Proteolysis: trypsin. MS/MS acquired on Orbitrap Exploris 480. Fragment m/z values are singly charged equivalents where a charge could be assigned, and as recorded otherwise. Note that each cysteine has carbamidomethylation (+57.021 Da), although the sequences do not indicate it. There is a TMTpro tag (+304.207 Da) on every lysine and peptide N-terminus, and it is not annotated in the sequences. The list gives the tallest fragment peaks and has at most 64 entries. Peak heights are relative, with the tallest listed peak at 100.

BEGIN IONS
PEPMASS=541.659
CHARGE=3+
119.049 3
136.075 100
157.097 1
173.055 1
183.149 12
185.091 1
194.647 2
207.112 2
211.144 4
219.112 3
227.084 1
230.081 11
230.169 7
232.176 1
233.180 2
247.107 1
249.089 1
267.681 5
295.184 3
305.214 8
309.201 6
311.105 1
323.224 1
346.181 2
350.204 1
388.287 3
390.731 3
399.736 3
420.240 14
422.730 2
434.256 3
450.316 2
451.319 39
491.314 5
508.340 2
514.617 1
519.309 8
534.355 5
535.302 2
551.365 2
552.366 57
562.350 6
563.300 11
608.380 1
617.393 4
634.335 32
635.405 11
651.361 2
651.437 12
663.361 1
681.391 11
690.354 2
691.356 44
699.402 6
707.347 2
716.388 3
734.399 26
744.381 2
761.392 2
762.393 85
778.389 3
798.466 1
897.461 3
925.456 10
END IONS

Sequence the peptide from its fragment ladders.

The 3+ precursor ion, m/z 541.659, has neutral mass 1621.955 Da.

Beginning at water plus a proton (19.018), read the y ions from the C-terminus:
y1 451.319: +432.301 = K(+304.21)
y2 552.366: +101.047 = T
y3 651.437: +99.071 = V
From the final y ion to the whole peptide (MH+): 971.53 = a gap, left open

With a proton (1.007) as the starting point, the b ladder from the N-terminus reads:
b1 434.256: +433.249 = E with the terminal +304.21
b2 563.300: +129.044 = E
b3 634.335: +71.035 = A
b4 762.393: +128.058 = Q

Between the cleavages of b 762.393 and y 651.437, by the precursor mass: 210.14 = maybe L/I + P; order not shown

That gives EEAQ[210.14 Da]VTK; these steps do not settle the rest.

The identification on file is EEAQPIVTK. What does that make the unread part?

Gap 210.14 -> PI (210.137)
The whole peptide comes to 1621.954 Da, against 1621.955 measured.

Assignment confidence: secure
Ions assigned: {"762.393": "b4", "552.366": "y2", "451.319": "y1", "634.335": "b3", "734.399": "a4", "651.437": "y3", "183.149": "PI-CO internal", "563.300": "b2", "305.214": "cleaved tag", "534.355": "y2-H2O", "267.681": "y2-H2O++", "211.144": "PI internal", "434.256": "b1", "744.381": "b4-H2O", "535.302": "a2"}